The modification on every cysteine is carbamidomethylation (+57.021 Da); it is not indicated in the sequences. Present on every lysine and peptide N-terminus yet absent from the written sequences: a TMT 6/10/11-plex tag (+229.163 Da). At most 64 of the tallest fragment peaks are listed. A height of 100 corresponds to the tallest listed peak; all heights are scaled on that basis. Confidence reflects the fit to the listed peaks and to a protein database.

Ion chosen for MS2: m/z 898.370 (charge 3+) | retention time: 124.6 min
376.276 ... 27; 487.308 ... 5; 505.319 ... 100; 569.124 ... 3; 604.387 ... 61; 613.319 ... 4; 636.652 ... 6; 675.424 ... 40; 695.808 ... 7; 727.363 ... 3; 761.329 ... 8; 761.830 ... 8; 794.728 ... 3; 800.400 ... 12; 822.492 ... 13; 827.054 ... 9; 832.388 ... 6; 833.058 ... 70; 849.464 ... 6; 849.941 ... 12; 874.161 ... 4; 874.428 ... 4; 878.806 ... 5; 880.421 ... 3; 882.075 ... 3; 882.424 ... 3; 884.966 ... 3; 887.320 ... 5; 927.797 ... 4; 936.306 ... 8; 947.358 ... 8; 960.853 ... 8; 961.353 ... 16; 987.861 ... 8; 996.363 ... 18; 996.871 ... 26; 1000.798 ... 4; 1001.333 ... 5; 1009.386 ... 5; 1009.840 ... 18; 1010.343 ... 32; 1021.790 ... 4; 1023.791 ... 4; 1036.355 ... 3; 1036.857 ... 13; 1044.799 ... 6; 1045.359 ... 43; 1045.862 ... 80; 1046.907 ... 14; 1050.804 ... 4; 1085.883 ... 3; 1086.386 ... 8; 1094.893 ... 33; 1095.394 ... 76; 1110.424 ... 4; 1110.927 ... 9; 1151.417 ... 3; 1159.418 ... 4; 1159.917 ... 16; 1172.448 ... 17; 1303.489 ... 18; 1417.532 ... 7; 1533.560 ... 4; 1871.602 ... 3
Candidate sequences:
1) Y[Phospho]GYNSDYMNDS[Phospho]GDFAVEK [good, 90%]
2) YGYNS[Phospho]DYMNDS[Phospho]GDFAVEK [speculative, 10%]
Positional isomers that this scan does not fully resolve.
Elemental formula: C106[13C]8H165N23[15N]2O44P2S
Calculated monoisotopic mass: 2692.0847 Da
Share of listed intensity explained: 33%
Bond coverage: 9 of 17
Order not shown by the fragments: Y1-D6, D10-D13
Fragment annotation, taking the likeliest candidate: 376.28 y1, 487.31 y2-H2O, 505.32 y2, 604.39 y3, 675.42 y4, 695.81 y10++, 761.33 y11++, 761.83 y11++ M+1, 822.49 y5, 1009.39 b6, 1172.45 b7, 1303.49 b8, 1417.53 b9, 1871.60 b13

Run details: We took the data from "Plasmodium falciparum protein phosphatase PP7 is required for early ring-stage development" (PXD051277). Taxon: Plasmodium falciparum 3D7. The sample: strain: 3D7 DiCre PP7-HA:loxP; material: schizonts (saponin-lysed parasite pellet); medium: RPMI 1640 with Albumax II in human erythrocytes; extract: SMOAC phosphopeptide enrichment, basic reversed-phase fractionation; tmt channels: vehicle (DMSO) vs rapamycin-induced PP7 disruption, 5 each; fraction: fraction 4. Enzyme used for proteolysis: trypsin. Which instrument and fragmentation? Orbitrap Eclipse and CID.